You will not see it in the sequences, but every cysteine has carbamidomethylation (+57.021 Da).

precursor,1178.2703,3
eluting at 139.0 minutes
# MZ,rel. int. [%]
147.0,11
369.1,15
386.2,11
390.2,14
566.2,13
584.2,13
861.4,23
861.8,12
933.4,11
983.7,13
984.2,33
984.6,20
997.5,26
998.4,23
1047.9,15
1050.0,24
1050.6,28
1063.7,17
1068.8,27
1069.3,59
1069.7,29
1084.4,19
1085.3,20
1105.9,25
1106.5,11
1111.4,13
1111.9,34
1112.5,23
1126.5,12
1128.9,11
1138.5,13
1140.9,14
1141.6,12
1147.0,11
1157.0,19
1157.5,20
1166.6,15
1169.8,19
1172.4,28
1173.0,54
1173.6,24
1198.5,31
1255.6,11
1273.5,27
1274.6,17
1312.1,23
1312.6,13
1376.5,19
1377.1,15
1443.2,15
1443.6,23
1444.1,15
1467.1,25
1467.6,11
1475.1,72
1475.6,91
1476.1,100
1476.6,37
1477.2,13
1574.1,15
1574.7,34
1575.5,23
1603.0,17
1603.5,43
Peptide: LSQGPTPTENLNLANNFPTHIFEPAVM(ox)LTPPR, high, 90%
Chemical formula: C158H246N42O48S
Mass error: +2.0 ppm
Protein match: Spindle and centriole-associated protein 1 (Spice1, Q8C804)
Residues: 513-544
Species: Mus musculus
Stretches of unproven order: L1-S2, P5-T6, P7-T8, N10-L11, A14-F17, P18-I21, P24-M27, L28-R32
Fragment annotation: 369.1 (y3 or b4-NH3); 386.2 (b4); 566.2 (b6-H2O or y5-NH3); 584.2 (b6); 861.4 (y15²⁺); 984.2 (y26³⁺); 997.5 (y9); 1050.0 (y28³⁺); 1069.3 (y29³⁺); 1084.4 (y19²⁺); 1111.9 (y30³⁺); 1126.5 (y10); 1138.5 (b11); 1141.6 (y20²⁺); 1172.4 (precursor-H2O³⁺); 1198.5 (y21²⁺); 1255.6 (y11-H2O); 1273.5 (y11); 1274.6 (y11 13C); 1312.1 (y23²⁺); 1376.5 (y24²⁺); 1475.1 (y26²⁺); 1476.1 (b27²⁺); 1574.7 (y28²⁺); 1603.0 (y29²⁺)

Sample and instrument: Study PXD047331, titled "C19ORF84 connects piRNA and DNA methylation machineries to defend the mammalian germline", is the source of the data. The sample comes from Mus musculus. Proteolysis: trypsin. Precursors were fragmented using HCD; instrument: Orbitrap Fusion Lumos. Fragment m/z values are accurate only to about 0.5.